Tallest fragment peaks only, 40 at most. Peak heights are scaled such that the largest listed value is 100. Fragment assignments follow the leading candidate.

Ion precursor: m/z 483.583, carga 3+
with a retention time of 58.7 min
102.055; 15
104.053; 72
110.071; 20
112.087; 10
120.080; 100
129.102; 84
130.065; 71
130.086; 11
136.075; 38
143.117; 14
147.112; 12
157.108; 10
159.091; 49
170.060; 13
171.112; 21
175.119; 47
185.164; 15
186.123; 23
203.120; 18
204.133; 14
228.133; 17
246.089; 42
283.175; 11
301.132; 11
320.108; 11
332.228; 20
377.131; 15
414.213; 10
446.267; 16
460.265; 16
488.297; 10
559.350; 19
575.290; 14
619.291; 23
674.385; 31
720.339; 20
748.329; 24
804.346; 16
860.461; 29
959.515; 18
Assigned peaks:
- imm(M), 104.05
- y1-H2O, 129.10
- y1-NH3, 130.09
- a2, 143.12
- y1, 147.11
- imm(W), 159.09
- b2, 171.11
- b3, 228.13
- int(GGM), 246.09
- int(GMM), 320.11
- y2, 332.23
- int(GGMM), 377.13
- y3, 446.27
- y4, 559.35
- y5, 674.39
- y6, 860.46
- y7, 959.52
Match: LGGMMVWDLNK[Carbamidomethyl]K
Estimated probability: 0.75
Alternative assignments: something else, 0.25
Measured neutral mass: 1447.727 Da

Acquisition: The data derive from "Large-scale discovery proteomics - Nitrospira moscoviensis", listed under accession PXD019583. Organism(s): Nitrospira moscoviensis. Sample details: run type: fraction series; strain: M-1; genome: NZ_CP011801.1; material: cells; medium: NOB mineral salts medium with nitrite; setting: membrane bioreactor, steady state; extract: soluble protein fraction, high pH reversed-phase fractionated; fraction: high pH fraction 6. Protease for the digest: trypsin. The instrument was Q Exactive.